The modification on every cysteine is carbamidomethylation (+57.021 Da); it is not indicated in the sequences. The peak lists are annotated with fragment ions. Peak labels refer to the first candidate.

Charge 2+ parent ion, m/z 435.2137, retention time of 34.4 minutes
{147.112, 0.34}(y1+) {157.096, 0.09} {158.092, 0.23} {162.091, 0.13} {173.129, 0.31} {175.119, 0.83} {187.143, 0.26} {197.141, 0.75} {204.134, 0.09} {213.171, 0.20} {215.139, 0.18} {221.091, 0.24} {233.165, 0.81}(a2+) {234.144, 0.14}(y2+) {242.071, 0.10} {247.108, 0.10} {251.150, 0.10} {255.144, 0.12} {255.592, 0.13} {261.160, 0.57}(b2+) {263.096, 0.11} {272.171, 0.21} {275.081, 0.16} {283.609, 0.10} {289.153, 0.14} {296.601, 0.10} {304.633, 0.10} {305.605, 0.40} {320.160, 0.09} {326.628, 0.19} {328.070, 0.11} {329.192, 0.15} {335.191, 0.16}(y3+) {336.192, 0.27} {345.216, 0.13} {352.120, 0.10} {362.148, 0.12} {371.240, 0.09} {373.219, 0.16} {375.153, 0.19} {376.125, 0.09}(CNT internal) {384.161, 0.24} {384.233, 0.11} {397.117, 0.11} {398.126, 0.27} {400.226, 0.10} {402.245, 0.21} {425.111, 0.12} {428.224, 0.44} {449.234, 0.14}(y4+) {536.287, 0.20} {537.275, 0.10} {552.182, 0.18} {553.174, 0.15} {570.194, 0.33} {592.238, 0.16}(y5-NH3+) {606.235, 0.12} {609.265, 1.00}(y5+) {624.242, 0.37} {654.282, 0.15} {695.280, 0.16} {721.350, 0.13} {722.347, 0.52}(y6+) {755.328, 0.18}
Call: FLCNTSK
Certainty: 0.99
Precursor error: +1.8 ppm
Intensity explained: 27%
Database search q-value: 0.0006
Species: Rattus norvegicus
Measured neutral mass: 868.413 Da
Residues the ladder does not order: none

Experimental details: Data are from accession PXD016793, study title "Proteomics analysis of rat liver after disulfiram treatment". The sample analysed here came from Rattus norvegicus. The study asks how long-term dietary disulfiram changes the liver proteome in relation to its anti-obesity effects. Male Sprague-Dawley rats were fed standard diet alone or supplemented with a low or high dose of disulfiram for 12 weeks (8 per group). Livers were analysed by label-free proteomics. Sample conditions: strain: Sprague-Dawley; material: liver; treatment: none (standard diet alone); dose: 0 mg/kg body weight; medium: standard diet; time: 12 weeks. Enzyme: trypsin. The fragmentation method was HCD, and the measurements were made on Q Exactive.